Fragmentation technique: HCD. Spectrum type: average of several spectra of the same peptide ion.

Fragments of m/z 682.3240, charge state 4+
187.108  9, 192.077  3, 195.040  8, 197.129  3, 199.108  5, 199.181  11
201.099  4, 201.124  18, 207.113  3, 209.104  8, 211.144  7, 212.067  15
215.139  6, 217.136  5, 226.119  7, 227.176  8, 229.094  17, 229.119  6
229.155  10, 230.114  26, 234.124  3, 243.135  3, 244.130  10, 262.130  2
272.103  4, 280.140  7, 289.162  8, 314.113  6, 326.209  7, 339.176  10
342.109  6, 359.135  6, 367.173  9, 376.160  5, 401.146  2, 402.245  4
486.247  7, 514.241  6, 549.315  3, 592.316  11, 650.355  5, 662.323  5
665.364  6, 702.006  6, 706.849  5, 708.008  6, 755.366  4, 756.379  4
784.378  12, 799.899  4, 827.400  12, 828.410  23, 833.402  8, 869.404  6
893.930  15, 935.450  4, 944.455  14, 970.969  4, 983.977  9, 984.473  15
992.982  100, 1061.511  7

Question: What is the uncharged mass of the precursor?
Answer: Mass (neutral) 2725.267 Da, computed as (m/z − 1.00728) × 4.

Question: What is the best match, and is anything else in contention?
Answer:
1. NNFSAAHPTMGSVNDREFTTFLNR (99%)

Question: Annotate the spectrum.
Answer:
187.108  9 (internal SV), 192.077  3 (?), 195.040  8 (?), 197.129  3 (?), 199.108  5 (internal PT), 199.181  11 (?)
201.099  4 (a2), 201.124  18 (?), 207.113  3 (?), 209.104  8 (internal AH), 211.144  7 (?), 212.067  15 (b2-NH3)
215.139  6 (?), 217.136  5 (?), 226.119  7 (internal GSV-H2O), 227.176  8 (?), 229.094  17 (b2), 229.119  6 (?)
229.155  10 (?), 230.114  26 (internal SAA), 234.124  3 (?), 243.135  3 (?), 244.130  10 (internal GSV), 262.130  2 (?)
272.103  4 (?), 280.140  7 (internal AAH), 289.162  8 (y2), 314.113  6 (?), 326.209  7 (?), 339.176  10 (?)
342.109  6 (?), 359.135  6 (b3-NH3), 367.173  9 (internal SAAH), 376.160  5 (b3), 401.146  2 (?), 402.245  4 (y3)
486.247  7 (?), 514.241  6 (?), 549.315  3 (y4), 592.316  11 (y9++), 650.355  5 (y5), 662.323  5 (y17+++)
665.364  6 (?), 702.006  6 (?), 706.849  5 (y11++), 708.008  6 (y18+++), 755.366  4 (y20+++), 756.379  4 (y12++)
784.378  12 (y21+++), 799.899  4 (y13++), 827.400  12 (?), 828.410  23 (y14++), 833.402  8 (y22+++), 869.404  6 (?)
893.930  15 (y15++), 935.450  4 (y16-H2O++), 944.455  14 (y16++), 970.969  4 (?), 983.977  9 (y17-H2O++), 984.473  15 (y17-NH3++)
992.982  100 (y17++), 1061.511  7 (y18++)

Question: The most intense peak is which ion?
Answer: The peak at m/z 992.982 comes from y17++, that is, the last 17 residues (PTMGSVNDREFTTFLNR), charge 2+.

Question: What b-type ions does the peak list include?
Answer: b2 and b3.

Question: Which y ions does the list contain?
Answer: y2, y3, y4, y5, y9, y11, y12, y13, y14, y15, y16, y17, y18, y20, y21 and y22.

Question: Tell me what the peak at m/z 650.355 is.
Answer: The peak at m/z 650.355 is the ion y5, which here means the last 5 residues (TFLNR), charge 1+.